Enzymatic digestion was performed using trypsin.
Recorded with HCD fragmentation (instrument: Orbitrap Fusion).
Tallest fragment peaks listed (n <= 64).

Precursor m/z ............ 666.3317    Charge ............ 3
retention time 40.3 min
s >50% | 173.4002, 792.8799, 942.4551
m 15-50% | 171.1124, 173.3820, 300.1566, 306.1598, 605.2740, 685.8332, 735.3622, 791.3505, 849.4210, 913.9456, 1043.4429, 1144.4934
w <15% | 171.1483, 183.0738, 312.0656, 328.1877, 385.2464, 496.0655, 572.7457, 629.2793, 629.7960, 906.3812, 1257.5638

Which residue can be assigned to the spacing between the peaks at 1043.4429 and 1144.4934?
The step is 101.0505; threonine (T) has residue mass 101.0477 and matches it.

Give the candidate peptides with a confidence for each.
#1 LGEIDVLLTHDWPSDMR: 99%

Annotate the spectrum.
942.4551: y16 2+, 792.8799: y13 2+, 849.4210: y14 2+, 306.1598: y2, 300.1566: b3, 913.9456: y15 2+, 685.8332: y11 2+, 735.3622: y12 2+, 791.3505: y6, 171.1124: b2, 605.2740: y5, 1144.4934: y9, 1043.4429: y8, 906.3812: y7, 1257.5638: y10, 572.7457: y9 2+, 328.1877: IDV internal

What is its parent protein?
Calcineurin-like phosphoesterase superfamily domain protein (FEAC_17770, A0A0D8FVY9), residues 173 to 189.

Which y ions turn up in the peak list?
y2, y5, y6, y7, y8, y9, y10, y11, y12, y13, y14, y15 and y16.

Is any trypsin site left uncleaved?
None present.